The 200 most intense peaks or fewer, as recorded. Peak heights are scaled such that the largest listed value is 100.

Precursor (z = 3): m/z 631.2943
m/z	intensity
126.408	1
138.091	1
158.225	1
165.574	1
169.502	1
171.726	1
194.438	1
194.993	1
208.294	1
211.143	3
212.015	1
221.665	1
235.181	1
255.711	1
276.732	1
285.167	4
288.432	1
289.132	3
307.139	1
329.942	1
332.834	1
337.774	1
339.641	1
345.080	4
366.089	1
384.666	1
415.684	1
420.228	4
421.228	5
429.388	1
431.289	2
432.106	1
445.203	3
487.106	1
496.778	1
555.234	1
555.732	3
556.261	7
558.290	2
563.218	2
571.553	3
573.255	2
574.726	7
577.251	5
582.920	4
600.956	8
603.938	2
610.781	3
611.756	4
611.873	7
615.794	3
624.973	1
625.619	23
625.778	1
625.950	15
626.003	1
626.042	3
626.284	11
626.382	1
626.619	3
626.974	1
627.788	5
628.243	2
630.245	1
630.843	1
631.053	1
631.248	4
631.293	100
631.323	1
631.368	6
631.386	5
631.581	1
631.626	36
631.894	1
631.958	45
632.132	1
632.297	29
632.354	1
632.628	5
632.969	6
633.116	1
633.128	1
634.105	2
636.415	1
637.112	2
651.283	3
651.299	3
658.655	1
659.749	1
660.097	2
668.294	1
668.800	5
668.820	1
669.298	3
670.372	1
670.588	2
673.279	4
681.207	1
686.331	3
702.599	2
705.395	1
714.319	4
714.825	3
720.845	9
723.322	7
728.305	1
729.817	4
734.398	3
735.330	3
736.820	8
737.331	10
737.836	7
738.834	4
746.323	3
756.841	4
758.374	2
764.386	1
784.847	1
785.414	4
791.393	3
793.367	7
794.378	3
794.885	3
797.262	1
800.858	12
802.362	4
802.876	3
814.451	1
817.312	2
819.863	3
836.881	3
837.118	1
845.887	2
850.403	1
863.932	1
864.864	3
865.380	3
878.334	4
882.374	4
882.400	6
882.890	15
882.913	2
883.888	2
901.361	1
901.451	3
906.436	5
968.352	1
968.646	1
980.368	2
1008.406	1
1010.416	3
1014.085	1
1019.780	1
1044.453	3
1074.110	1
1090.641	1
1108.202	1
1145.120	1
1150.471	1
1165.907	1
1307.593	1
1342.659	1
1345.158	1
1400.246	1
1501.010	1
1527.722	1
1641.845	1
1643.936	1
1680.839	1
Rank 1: KYC(+57.02)QRPC(+57.02)DNLHLC(+57.02)K
Probability: 98%
Alternative assignments: -
Modifications: carbamidomethylation on C3, carbamidomethylation on C7 and carbamidomethylation on C13
Formula: C78H126N26O23S3
Calculated monoisotopic mass: 1890.8651 Da
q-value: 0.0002
Neutral mass: 1890.861 Da
Residues the ladder does not order: Q4-N9, C13-K14
Assigned peaks: 289.132 [y2-H2O], 307.139 [y2], 420.228 [y3], 563.218 [b4-NH3], 611.756 [b9++], 625.619 [p-NH3+++], 625.950 [p-NH3+++ M+1], 626.284 [p-NH3+++ M+2], 626.619 [p-NH3+++ M+3], 631.293 [p+++], 668.294 [b10++], 670.372 [y5], 720.845 [y11++], 728.305 [b11-NH3++], 736.820 [b11++], 784.847 [b12-NH3++], 793.367 [b12++], 800.858 [y12++], 864.864 [b13-NH3++], 882.400 [y13++]

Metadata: Source organism: Homo sapiens. Proteomic and phosphoproteomic profiling of esophagogastric junction adenocarcinoma tumors and paired normal adjacent tissues from patients. The design supports tumor versus normal adjacent tissue comparisons and comparison of proteomic subtypes among tumors. Recorded for this sample: material: esophagogastric junction tissue. Proteins were digested with trypsin. These spectra were measured on autoflex.